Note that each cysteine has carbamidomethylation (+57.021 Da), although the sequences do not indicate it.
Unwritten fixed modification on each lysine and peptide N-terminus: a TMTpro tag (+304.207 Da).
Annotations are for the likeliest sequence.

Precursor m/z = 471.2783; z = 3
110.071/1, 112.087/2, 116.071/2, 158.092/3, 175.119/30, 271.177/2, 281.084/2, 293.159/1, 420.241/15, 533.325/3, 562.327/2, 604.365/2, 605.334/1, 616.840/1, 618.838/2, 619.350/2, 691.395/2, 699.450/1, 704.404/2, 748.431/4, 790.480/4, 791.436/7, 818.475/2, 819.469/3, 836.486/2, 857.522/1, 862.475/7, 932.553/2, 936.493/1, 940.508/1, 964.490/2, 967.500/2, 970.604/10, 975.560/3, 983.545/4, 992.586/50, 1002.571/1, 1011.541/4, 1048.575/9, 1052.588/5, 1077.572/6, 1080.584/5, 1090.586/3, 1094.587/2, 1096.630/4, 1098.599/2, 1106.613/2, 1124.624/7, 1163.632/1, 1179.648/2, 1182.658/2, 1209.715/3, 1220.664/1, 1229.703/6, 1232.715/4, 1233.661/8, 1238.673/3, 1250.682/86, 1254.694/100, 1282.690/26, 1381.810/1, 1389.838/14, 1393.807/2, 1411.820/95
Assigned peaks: no assignments
Proposed peptide: unknown

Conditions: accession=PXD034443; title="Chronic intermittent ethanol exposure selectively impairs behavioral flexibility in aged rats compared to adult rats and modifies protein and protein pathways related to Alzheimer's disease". Biological source: Rattus norvegicus. Conditions of this sample: material: hippocampus; time: aged (70 weeks old at start); tmt mix: ethanol gavage and water gavage rats; fraction: 10. The proteins underwent trypsin digestion. Measurements were performed with Q Exactive HF as the instrument.